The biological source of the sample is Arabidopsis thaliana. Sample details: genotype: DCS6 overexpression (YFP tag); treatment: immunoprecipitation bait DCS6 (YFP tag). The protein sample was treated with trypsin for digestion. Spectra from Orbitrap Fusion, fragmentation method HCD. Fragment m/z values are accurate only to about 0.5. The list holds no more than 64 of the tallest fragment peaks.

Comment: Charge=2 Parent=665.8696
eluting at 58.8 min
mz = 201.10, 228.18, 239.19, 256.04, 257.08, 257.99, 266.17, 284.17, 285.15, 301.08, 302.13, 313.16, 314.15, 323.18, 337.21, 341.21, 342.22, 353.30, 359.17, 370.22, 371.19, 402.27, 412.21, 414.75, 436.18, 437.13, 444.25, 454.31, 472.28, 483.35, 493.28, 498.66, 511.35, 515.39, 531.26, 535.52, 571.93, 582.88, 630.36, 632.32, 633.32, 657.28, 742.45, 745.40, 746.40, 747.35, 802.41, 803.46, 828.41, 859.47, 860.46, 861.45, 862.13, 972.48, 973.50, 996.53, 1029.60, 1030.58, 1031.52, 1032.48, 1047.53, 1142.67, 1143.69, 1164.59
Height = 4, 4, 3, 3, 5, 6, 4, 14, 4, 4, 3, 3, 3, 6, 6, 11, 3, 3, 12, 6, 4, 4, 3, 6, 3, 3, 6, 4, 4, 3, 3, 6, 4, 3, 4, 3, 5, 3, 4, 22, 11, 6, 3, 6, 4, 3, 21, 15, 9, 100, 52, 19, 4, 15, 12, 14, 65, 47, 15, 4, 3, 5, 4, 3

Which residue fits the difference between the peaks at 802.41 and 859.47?
Gap 57.06: glycine (G), residue mass 57.02.

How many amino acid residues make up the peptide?
Residue count: 13.

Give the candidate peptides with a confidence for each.
TSIGLGGITENLR
P(correct): 99%
Other contenders: none in contention

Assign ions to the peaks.
402.27	y3
531.26	y4
632.32	y5
745.40	y6
802.41	y7
859.47	y8
972.48	y9
1029.60	y10
515.39	y10 2+
1142.67	y11
571.93	y11 2+
302.13	b3
359.17	b4
472.28	b5
284.17	b3-H2O
341.21	b4-H2O
454.31	b5-H2O
511.35	b6-H2O
444.25	a5
633.32	y5 iso1
860.46	y8 iso1
1030.58	y10 iso1
1143.69	y11 iso1

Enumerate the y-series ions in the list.
y3, y4, y5, y6, y7, y8, y9, y10 and y11.

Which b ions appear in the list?
b3, b4 and b5.